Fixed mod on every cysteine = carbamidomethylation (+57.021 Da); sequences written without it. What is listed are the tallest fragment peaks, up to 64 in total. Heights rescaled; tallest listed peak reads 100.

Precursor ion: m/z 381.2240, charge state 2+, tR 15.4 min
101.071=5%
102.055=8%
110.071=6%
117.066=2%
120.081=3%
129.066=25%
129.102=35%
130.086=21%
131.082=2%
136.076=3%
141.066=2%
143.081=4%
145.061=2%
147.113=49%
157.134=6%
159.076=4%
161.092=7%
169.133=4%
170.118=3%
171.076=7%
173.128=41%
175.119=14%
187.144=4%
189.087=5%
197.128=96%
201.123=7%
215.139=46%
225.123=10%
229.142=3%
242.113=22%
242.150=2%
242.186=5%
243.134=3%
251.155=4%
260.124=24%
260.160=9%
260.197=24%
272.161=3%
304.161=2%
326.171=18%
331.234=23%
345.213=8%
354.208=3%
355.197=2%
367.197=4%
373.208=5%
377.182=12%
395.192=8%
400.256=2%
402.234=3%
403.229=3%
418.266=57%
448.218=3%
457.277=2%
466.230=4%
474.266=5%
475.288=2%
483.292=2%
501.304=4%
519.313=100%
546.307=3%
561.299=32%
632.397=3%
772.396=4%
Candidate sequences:
  EITSAIK, 0.99
Calculated mass: 760.4331 Da | Share of listed intensity explained: 61% | Cleavages seen: 6 of 6 | Protein: Methylmalonyl-CoA mutase, mitochondrial (MMUT, P22033) | Residues: 596-602 | Organism: Homo sapiens | Measured neutral mass: 760.433 Da | Residues the ladder does not order: none
Identified fragments: a(1) = 102.06 | y(1)-H2O = 129.10 | y(1)-NH3 = 130.09 | internal SA-CO = 131.08 | internal SA-H2O = 141.07 | y(1) = 147.11 | internal SA = 159.08 | internal TS-CO = 161.09 | internal TS-H2O = 171.08 | internal TS = 189.09 | y(4)-NH3^2 = 201.12 | a(2) = 215.14 | b(2)-H2O = 225.12 | internal TSA-H2O = 242.11 | y(2)-H2O = 242.19 | b(2) = 243.13 | y(5)-H2O^2 = 251.16 | internal TSA = 260.12 | y(5)^2 = 260.16 | y(2) = 260.20 | internal SAI = 272.16 | b(3)-H2O = 326.17 | y(3) = 331.23 | internal ITSA = 373.21 | y(4)-H2O = 400.26 | y(4) = 418.27 | y(5)-H2O = 501.30 | y(5) = 519.31 | y(6) = 632.40

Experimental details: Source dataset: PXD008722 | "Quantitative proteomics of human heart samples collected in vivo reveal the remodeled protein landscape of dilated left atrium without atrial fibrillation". Biological source: Homo sapiens. The peptides come from proteins digested with trypsin. Fragmentation by HCD; spectra measured on Q Exactive.